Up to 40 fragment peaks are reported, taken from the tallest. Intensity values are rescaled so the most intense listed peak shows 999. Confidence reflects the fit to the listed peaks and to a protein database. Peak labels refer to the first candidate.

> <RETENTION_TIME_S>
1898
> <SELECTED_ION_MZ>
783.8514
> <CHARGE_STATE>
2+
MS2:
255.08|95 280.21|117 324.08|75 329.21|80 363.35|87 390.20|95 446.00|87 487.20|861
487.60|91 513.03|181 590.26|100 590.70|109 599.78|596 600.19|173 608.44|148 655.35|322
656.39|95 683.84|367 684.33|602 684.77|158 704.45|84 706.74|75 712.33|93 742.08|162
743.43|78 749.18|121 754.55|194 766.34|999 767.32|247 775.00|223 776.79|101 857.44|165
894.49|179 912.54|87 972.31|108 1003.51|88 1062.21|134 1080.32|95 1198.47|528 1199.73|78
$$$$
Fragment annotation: 487.20 is y(4) | 599.78 is y(11)^2 | 1198.47 is y(11) | 683.84 is y(13)^2 | 655.35 is y(6) | 775.00 is prec-H2O^2 | 857.44 is y(8) | 280.21 is b(3)-H2O | 972.31 is y(9) | 656.39 is y(6) iso1 | 390.20 is y(3) | 1080.32 is b(11) | 912.54 is b(9)
Candidates, best first:
1. EAPAPEDDSPAPTNR [0.99]
PTMs: none; Chemical formula: C64H99N19O27; Bonds covered: 7 of 14; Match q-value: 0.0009; Protein: KIF-binding protein (AB1Y20_023336, A0AB34JDP7); Species: Prymnesium parvum; Precursor neutral mass: 1565.688 Da; Residues whose order the peaks leave open: E1-A2, P3-A4, P5-E6, D8-S9, P10-A11, T13-R15

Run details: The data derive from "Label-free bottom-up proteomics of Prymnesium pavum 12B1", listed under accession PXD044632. Sampled organism(s): Prymnesium parvum. Experimental condition: strain: 12B1; material: lyophilized cell pellet; extract: tryptic peptides (urea/SDS lysate). The sample was digested using trypsin. Which instrument and fragmentation? Orbitrap Fusion and CID. Expect fragment mass errors of up to 0.5 m/z.